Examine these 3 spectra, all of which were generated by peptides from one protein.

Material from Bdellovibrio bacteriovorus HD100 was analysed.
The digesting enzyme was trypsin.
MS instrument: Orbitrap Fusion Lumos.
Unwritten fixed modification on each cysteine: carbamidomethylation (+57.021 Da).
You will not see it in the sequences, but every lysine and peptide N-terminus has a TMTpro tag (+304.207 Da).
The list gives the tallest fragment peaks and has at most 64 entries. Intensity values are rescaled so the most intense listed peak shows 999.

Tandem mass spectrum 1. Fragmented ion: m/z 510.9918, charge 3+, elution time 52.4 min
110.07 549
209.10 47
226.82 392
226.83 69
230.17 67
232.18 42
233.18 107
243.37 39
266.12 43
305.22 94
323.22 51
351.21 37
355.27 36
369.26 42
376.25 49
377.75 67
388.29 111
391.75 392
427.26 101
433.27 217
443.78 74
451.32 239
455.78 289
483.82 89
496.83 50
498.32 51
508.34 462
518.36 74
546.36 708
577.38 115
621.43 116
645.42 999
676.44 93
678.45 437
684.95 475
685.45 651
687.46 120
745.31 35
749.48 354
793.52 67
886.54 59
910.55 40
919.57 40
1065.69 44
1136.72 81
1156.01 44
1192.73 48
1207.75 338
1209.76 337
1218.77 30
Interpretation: AGIVHAGIGK
Confidence: secure, 99%
Interpreted peaks: imm. H = 110.07 | internal HA = 209.10 | internal HAG = 266.12 | cleaved tag = 305.22 | b1 = 376.25 | b5(2+) = 391.75 | b6(2+) = 427.26 | b2 = 433.27 | y6(2+) = 443.78 | y1 = 451.32 | b7(2+) = 455.78 | y2 = 508.34 | a3 = 518.36 | b3 = 546.36 | y3 = 621.43 | b4 = 645.42 | y4 = 678.45 | y5 = 749.48 | y6 = 886.54 | b7 = 910.55

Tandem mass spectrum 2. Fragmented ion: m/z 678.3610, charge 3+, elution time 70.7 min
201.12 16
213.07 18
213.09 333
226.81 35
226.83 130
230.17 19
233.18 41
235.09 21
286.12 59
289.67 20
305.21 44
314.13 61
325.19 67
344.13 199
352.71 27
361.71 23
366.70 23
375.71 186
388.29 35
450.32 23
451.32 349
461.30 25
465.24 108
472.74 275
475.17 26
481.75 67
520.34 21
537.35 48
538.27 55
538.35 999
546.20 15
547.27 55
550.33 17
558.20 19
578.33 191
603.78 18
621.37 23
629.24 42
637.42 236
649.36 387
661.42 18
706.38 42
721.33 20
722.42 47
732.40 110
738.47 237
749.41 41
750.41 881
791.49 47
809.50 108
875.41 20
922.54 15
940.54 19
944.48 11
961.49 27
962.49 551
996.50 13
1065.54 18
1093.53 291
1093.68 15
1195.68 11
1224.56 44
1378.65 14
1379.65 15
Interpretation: CIATPDMMATVSK
Confidence: secure, 99%
Interpreted peaks: internal TV = 201.12 | internal PD = 213.09 | cleaved tag = 305.21 | internal TPD = 314.13 | internal PDM = 344.13 | y1 = 451.32 | b1 = 465.24 | internal PDMM = 475.17 | y2-H2O = 520.34 | y2 = 538.35 | internal PDMMA = 546.20 | a2 = 550.33 | b2 = 578.33 | a3 = 621.37 | y3 = 637.42 | b3 = 649.36 | a4 = 722.42 | b4-H2O = 732.40 | y4 = 738.47 | b4 = 750.41 | y5-H2O = 791.49 | y5 = 809.50 | y6-H2O = 922.54 | y6 = 940.54 | b6-H2O = 944.48 | b6 = 962.49 | a7 = 1065.54 | b7 = 1093.53 | b8 = 1224.56 | b10-H2O = 1378.65 | b10-H2O M+1 = 1379.65

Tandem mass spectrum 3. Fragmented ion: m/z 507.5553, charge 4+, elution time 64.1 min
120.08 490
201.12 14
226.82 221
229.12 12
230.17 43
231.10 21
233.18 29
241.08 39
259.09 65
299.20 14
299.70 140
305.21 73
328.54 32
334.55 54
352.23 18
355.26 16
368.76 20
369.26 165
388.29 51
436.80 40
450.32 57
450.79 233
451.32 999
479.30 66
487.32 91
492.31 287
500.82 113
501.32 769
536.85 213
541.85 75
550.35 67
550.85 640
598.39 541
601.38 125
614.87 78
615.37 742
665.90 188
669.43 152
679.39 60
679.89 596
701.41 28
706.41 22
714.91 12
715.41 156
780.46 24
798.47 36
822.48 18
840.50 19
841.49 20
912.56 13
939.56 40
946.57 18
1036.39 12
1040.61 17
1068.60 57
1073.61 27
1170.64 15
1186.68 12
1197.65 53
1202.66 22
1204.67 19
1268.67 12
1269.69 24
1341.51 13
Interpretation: KYTVEEAFK
Confidence: secure, 99%
Interpreted peaks: imm. F = 120.08 | internal TV = 201.12 | internal VE = 229.12 | internal EE-CO = 231.10 | internal EE-H2O = 241.08 | internal EE = 259.09 | y2(2+) = 299.70 | cleaved tag = 305.21 | b1(2+) = 369.26 | b2(2+) = 450.79 | y1 = 451.32 | b3-H2O(2+) = 492.31 | b3(2+) = 501.32 | b4-H2O(2+) = 541.85 | b4(2+) = 550.85 | y2 = 598.39 | b5(2+) = 615.37 | y3 = 669.43 | b6(2+) = 679.89 | b7-H2O(2+) = 706.41 | b7(2+) = 715.41 | y4-H2O = 780.46 | y4 = 798.47

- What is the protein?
  Large ribosomal subunit protein uL1 (rplA, Q6MJ04).

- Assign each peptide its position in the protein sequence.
  KYTVEEAFK (18-26), CIATPDMMATVSK (112-124), AGIVHAGIGK (166-175).

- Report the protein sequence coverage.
  The protein has 234 residues and they cover 32 of them (14%).